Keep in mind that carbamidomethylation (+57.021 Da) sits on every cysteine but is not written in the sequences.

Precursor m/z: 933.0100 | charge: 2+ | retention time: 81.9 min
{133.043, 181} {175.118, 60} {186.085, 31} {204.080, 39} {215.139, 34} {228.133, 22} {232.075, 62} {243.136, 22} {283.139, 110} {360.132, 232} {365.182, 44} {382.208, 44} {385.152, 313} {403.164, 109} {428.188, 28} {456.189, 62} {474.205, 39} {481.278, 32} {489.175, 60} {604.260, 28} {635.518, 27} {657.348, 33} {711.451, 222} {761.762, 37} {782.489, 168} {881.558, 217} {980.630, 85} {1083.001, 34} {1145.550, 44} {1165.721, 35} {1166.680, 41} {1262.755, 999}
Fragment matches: 175.118 is y1+ +R, 711.451 is y7+, 782.489 is y8+ +A, 881.558 is y9+ +V, 980.630 is y10+ +V, 1165.721 is y12+ +GQ, 1262.755 is y13+ +P, 243.136 is b2+ +EL, 403.164 is b3+ +C, 474.205 is b4+ +A, 385.152 is b3-H2O+, 456.189 is b4-H2O+, 215.139 is a2+, 204.080 is internal CA-CO, 228.133 is internal QV, 232.075 is internal CA, 283.139 is internal QPG, 360.132 is internal CAQ, 382.208 is internal PGQV, 481.278 is internal PGQVV, 133.043 is immonium C(cam)
Candidate sequences:
* ELCAQPGQVVAPGAVLVR at M+1, 90%
Modifications: only the fixed ones
Formula: C81H138N24O24S
Protein match: RNA polymerase II subunit A C-terminal domain phosphatase (CTDP1, Q9Y5B0)
Taxon: Homo sapiens

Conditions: Species: Homo sapiens. Conditions of this sample: material: cultured cells; fraction: HILIC fraction 11. Proteins were cut into peptides with trypsin. Fragmentation used: HCD.